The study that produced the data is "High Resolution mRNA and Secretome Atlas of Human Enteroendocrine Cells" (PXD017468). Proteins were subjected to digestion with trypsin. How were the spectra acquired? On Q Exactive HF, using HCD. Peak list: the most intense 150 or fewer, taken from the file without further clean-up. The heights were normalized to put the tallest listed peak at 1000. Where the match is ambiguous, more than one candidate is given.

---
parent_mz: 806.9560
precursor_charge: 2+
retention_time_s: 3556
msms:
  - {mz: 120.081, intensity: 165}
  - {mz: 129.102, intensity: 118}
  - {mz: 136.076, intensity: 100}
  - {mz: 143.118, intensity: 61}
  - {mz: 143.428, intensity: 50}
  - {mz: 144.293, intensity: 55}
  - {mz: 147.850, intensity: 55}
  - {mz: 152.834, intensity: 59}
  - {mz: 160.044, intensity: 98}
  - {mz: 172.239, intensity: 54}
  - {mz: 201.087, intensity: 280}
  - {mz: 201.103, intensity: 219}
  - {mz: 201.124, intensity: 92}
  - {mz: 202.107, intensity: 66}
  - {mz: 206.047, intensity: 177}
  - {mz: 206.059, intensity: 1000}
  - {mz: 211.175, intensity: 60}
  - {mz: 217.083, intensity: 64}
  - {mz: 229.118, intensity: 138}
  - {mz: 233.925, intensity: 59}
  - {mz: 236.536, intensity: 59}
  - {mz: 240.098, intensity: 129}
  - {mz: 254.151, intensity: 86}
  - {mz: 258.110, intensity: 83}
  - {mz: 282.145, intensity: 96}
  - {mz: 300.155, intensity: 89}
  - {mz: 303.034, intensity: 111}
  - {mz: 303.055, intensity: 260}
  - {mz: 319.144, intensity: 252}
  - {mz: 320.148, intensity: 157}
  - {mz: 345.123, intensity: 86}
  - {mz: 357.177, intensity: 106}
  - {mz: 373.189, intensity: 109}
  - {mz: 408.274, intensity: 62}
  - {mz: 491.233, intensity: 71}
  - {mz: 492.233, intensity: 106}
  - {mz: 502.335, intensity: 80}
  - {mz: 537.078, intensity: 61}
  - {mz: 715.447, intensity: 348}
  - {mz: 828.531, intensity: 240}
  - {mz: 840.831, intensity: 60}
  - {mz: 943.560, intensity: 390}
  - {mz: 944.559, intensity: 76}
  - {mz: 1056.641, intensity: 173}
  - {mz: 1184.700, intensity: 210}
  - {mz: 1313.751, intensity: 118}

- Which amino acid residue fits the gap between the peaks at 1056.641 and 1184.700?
  Gap 128.059: glutamine (Q), residue mass 128.059.

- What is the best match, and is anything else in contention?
  1. EAVEQIDIGGVTLLR (prob. 0.99)

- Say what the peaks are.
  201.09 b2
282.15 b3-H2O
300.16 b3
357.18 internal-VEQ
502.34 y4
715.45 y7
828.53 y8
943.56 y9
944.56 y9 M+1
1056.64 y10
1184.70 y11
1313.75 y12

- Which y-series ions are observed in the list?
  y4, y7, y8, y9, y10, y11 and y12.

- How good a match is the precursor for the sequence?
  The error is +8.8 ppm, given a calculated m/z of 806.9489.

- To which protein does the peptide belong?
  Bifunctional purine biosynthesis protein ATIC (ATIC, P31939), residues 119 to 133.

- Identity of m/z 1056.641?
  The m/z 1056.641 peak is y10, meaning the last 10 residues (IDIGGVTLLR), charge 1+.